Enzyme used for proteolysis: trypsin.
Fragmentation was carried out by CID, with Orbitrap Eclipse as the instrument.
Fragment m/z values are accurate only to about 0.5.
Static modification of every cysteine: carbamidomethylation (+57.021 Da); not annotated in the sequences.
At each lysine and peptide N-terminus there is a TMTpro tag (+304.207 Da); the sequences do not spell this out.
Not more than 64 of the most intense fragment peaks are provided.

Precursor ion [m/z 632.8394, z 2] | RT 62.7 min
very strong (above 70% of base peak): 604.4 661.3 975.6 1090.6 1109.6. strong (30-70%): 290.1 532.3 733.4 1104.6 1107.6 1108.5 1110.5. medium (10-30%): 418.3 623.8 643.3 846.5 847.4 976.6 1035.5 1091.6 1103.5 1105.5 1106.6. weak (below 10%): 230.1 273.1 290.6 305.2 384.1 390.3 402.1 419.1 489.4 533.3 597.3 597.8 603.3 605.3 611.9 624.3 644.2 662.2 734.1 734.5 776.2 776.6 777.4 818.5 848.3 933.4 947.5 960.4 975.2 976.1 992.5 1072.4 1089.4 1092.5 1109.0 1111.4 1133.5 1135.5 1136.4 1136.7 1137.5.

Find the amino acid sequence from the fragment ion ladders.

Precursor: m/z 632.8394; charge: 2+; neutral mass: 1263.664 Da.

Start at 19.018 (water plus a proton) and follow the y series from the C-terminus:
y2 290.1: +271.1 = a gap that fits D + R (order open)
y4 532.3: +242.2 = a gap that fits E + L/I, or N + Q (order open)
y5 661.3: +129.0 = E
y6 776.2: +114.9 = D
y7 847.4: +71.2 = A
From: last y ion; to: whole peptide (MH+); difference: 417.3 = L/I with the terminal +304.21

b ladder, starting at 1.007 for a proton, read from the N-terminus:
b1 418.3: +417.3 = L/I with the terminal +304.21
b2 489.4: +71.1 = A
b3 604.4: +115.0 = D
b4 733.4: +129.0 = E
b5 846.5: +113.1 = L/I
b6 975.6: +129.1 = E
b7 1090.6: +115.0 = D
Interval from the last b ion to the full peptide (MH+ less H2O): 156.1 = R

So the match is LADELEDR, and its mass works out to 1263.663 Da. Telling L from I takes more than these masses.

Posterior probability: 99%
Matched peaks:
273.1	y2-NH3
290.1	y2
390.3	a1
402.1	y3-NH3
418.3	b1
489.4	b2
532.3	y4
533.3	y4 isotope
604.4	b3
605.3	b3 isotope
623.8	precursor-H2O^2+
643.3	y5-H2O
661.3	y5
662.2	y5 isotope
733.4	b4
776.2	y6
818.5	a5
846.5	b5
847.4	y7
848.3	y7 isotope
947.5	a6
975.6	b6
1090.6	b7
1091.6	b7 isotope